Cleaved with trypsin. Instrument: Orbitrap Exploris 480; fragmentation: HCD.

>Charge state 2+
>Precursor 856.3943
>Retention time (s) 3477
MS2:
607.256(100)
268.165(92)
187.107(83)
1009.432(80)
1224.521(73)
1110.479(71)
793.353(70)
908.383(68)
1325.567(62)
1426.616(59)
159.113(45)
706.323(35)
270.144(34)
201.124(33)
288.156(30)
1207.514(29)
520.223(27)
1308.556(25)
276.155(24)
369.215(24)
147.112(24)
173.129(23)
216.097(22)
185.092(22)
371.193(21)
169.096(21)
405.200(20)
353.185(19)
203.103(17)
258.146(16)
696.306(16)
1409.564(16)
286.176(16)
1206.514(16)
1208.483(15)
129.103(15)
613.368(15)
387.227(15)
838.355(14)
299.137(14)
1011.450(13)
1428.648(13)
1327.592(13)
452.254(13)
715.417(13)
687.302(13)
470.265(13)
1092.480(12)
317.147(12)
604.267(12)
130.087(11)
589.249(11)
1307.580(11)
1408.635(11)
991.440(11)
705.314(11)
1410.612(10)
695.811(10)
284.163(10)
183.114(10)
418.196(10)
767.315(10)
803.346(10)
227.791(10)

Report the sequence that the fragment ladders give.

The precursor ion (m/z 856.3943, charge 2+) has a neutral mass of 1710.774 Da.

Stepping through the y ions from the C-terminus, beginning from water plus a proton (19.018):
y1 147.112: +128.094 = K
y2 276.155: +129.043 = E
y3 405.200: +129.045 = E
y4 520.223: +115.023 = D
y5 607.256: +87.033 = S
y6 706.323: +99.067 = V
y7 793.353: +87.030 = S
y8 908.383: +115.030 = D
y9 1009.432: +101.049 = T
y10 1110.479: +101.047 = T
y11 1224.521: +114.042 = N
y12 1325.567: +101.046 = T
y13 1426.616: +101.049 = T
Subtract the last y ion from the whole peptide (MH+): 285.17 = a gap, perhaps V + W

b ions read from the N-terminal end; the starting point is a proton (1.007):
b2 187.107: +186.100 = a gap, perhaps S + V
b3 286.176: +99.069 = V
b4 387.227: +101.051 = T

Partial sequence: [gap 186.100]VTTNTTDSVSDEEK.

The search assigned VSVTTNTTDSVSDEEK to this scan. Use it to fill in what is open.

186.100: VS, 186.100 by calculation
The whole peptide comes to 1710.780 Da, against 1710.774 measured.

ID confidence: 99%
Peak annotations: y1 (147.112), y2 (276.155), y3 (405.200), y4 (520.223), y5 (607.256), y6 (706.323), y7 (793.353), y8 (908.383), y9 (1009.432), y10 (1110.479), y11 (1224.521), y12 (1325.567), y13 (1426.616), b2 (187.107), b3 (286.176), b4 (387.227), y1-H2O (129.103), y1-NH3 (130.087), y2-H2O (258.146), y5-H2O (589.249), y11-H2O (1206.514), b2-H2O (169.096), b3-H2O (268.165), b4-H2O (369.215), b5-H2O (470.265), a2 (159.113), internal-VT-CO (173.129), internal-VT-H2O (183.114), internal-TT-H2O (185.092), internal-VT (201.124), internal-TT (203.103), internal-TN (216.097), internal-SVT-H2O (270.144), internal-SVT (288.156), internal-TTN (317.147)